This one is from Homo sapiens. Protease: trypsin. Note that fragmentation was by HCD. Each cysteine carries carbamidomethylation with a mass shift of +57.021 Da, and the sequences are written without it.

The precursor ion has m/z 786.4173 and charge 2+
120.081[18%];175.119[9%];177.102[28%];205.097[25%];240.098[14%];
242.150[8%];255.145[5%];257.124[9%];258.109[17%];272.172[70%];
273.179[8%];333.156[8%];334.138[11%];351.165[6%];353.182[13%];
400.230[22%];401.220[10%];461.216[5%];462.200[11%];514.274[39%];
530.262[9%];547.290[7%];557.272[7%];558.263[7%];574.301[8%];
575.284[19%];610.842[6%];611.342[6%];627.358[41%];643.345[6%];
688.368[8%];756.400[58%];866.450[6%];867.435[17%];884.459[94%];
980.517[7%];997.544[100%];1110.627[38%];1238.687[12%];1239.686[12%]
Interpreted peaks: 175.12 is y1, 272.17 is y2, 400.23 is y3, 514.27 is y4, 627.36 is y5, 756.40 is y6, 884.46 is y7, 997.54 is y8, 1110.63 is y9, 1238.69 is y10, 205.10 is b2, 334.14 is b3, 462.20 is b4, 575.28 is b5, 688.37 is b6, 255.15 is y2-NH3, 866.45 is y7-H2O, 867.44 is y7-NH3, 980.52 is y8-NH3, 610.84 is y10-H2O++, 557.27 is b5-H2O, 177.10 is a2, 547.29 is a5, 242.15 is internal QL, 258.11 is internal Q(+0.98)Q, 120.08 is imm F, 611.34 is y10-H2O++ iso1, 1239.69 is y10 iso1
Possible identities:
#1 GFQ(+0.98)QLLQELNQPR - probable
#2 GFQQ(+0.98)LLQELNQPR - unlikely
The peaks do not settle the modification site.
Modified residues: deamidation on Q3
Error: +6.2 ppm
Explained intensity: 87%
Bonds covered: 11 of 12
From protein: Plasma serine protease inhibitor (SERPINA5, P05154)
Position in protein: 110-122
Taxon: Homo sapiens
Precursor neutral mass: 1570.820 Da
Residues whose order the peaks leave open: G1-F2